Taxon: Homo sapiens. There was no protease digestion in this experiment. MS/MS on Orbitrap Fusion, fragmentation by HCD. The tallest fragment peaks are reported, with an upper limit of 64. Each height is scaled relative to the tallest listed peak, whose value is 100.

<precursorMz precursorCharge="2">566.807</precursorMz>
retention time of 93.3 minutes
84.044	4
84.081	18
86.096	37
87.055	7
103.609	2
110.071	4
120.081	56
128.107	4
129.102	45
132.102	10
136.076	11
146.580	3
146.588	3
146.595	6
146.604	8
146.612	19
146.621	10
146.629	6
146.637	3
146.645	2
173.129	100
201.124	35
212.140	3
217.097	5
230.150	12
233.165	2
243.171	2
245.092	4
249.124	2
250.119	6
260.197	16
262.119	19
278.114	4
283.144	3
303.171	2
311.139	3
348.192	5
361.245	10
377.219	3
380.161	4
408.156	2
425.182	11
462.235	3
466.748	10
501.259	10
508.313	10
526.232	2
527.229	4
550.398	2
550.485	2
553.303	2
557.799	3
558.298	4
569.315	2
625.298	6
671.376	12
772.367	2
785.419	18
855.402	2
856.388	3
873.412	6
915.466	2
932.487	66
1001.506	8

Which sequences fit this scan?
SLFNYFTKL (confident)

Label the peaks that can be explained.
{"imm K-NH3": 84.081, "imm L/I": 86.096, "imm N": 87.055, "imm F": 120.081, "y1": 132.102, "imm Y": 136.076, "a2": 173.129, "b2": 201.124, "internal TK-H2O": 212.140, "internal TK": 230.150, "y2-NH3": 243.171, "internal FT": 249.124, "internal NY-CO": 250.119, "y2": 260.197, "internal FN": 262.119, "internal NY": 278.114, "internal YF-CO": 283.144, "internal YF": 311.139, "b3": 348.192, "y3": 361.245, "internal FTK": 377.219, "internal FNY": 425.182, "b4": 462.235, "y7^2+": 466.748, "b8^2+": 501.259, "y4": 508.313, "internal NYFT": 526.232, "p-H2O^2+": 557.799, "p-NH3^2+": 558.298, "b5": 625.298, "y5": 671.376, "b6": 772.367, "y6": 785.419, "b7-H2O": 855.402, "b7-NH3": 856.388, "b7": 873.412, "y7-NH3": 915.466, "y7": 932.487, "b8": 1001.506}

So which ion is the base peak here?
Peak m/z 173.129 -> a2: the first 2 residues (SL), charge 1+, minus CO.

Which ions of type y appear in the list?
y1, y2, y3, y4, y5, y6 and y7.

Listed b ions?
b2, b3, b4, b5, b6, b7 and b8.